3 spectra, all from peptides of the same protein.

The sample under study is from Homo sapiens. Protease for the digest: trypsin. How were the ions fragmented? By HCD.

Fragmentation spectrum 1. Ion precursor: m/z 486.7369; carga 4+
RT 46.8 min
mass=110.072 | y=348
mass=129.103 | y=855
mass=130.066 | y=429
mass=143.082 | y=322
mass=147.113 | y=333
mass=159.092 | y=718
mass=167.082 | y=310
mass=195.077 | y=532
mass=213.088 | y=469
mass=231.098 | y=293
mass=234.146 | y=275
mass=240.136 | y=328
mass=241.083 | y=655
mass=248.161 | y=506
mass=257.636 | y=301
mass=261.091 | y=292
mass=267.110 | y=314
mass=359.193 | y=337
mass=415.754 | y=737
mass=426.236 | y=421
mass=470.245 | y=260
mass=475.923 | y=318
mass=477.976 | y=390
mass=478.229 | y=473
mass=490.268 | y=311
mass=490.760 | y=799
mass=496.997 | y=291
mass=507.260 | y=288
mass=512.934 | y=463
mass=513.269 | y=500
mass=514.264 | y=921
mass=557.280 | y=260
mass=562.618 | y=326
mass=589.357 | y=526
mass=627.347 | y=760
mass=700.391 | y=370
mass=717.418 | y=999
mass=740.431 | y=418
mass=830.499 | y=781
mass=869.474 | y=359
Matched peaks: {"147.113": "y1 +K", "248.161": "y2 +T", "514.264": "y4 +HE", "257.636": "y4^2", "627.347": "y5 +L", "740.431": "y6 +L", "869.474": "y7 +E", "475.923": "y11^3", "562.618": "y13^3 +ME", "129.103": "y1-H2O", "359.193": "y3-H2O", "426.236": "y7-H2O^2", "490.268": "y8-H2O^2", "490.760": "y8-NH3^2", "241.083": "b2-H2O", "231.098": "a2", "261.091": "EM internal", "267.110": "HE internal", "110.072": "imm. H", "159.092": "imm. W"}
Best hit: EEMEKNWQELLHETK
Confidence: 0.99
Next best: -

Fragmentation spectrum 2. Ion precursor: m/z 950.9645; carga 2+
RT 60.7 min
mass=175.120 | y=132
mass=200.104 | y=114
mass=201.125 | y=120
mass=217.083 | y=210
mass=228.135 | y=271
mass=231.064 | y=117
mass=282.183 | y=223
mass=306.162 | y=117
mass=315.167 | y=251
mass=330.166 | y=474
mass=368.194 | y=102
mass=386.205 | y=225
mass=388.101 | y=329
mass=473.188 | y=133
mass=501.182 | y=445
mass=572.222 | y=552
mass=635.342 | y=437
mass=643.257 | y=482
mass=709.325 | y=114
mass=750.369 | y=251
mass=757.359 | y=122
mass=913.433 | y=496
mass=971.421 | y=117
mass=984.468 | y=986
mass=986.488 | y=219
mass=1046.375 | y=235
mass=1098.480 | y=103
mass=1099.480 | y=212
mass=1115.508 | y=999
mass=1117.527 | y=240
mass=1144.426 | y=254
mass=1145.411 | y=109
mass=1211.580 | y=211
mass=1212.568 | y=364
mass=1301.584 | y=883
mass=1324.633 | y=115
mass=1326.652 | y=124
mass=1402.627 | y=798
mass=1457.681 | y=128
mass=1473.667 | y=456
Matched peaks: {"175.120": "y1 +R", "306.162": "y2 +M", "635.342": "y5 +MVV", "750.369": "y6 +D", "913.433": "y7 +Y", "984.468": "y8 +A", "1115.508": "y9 +M", "1301.584": "y10 +W", "1402.627": "y11 +T", "1473.667": "y12 +A", "201.125": "b2 +IS", "1098.480": "y9-NH3", "282.183": "b3-H2O", "200.104": "QA internal", "228.135": "VQ internal", "315.167": "SVQ internal", "386.205": "SVQA internal"}
Best hit: ISVQATWMAYDMVVMR
Confidence: 0.99
Next best: -

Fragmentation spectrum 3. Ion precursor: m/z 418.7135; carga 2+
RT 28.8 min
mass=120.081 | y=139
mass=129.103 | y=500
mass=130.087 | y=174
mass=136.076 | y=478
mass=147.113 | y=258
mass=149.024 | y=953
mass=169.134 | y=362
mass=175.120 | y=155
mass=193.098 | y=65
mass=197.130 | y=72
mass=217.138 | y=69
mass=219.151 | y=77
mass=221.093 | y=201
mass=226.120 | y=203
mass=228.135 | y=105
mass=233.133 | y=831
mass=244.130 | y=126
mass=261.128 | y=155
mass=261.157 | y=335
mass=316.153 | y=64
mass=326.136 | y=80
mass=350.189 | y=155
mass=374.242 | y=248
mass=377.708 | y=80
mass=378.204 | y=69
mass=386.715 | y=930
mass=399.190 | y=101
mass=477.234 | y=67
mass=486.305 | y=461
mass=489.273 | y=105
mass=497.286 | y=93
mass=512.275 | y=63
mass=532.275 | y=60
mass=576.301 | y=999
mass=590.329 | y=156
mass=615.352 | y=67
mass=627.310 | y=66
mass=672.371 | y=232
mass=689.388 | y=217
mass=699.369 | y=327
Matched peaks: {"147.113": "y1 +K", "261.157": "y2 +N", "374.242": "y3 +L", "489.273": "y4 +D", "576.301": "y5 +S", "689.388": "y6 +L", "261.128": "b2 +M(+15.99)L", "129.103": "y1-H2O", "130.087": "y1-NH3", "244.130": "y2-NH3", "197.130": "b2-CH4SO", "399.190": "b4-CH4SO", "512.275": "b5-CH4SO", "233.133": "a2", "386.715": "precursor-CH4SO^2", "316.153": "LSD internal"}
Best hit: M(+15.99)LSDLNK
Confidence: 0.99
Next best: -

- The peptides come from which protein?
  Synaptonemal complex central element protein 3 (SYCE3, A1L190).

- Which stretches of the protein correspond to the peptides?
  MLSDLNK (17-23), ISVQATWMAYDMVVMR (35-50), EEMEKNWQELLHETK (71-85).

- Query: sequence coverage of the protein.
  Coverage 43% (38/88 residues).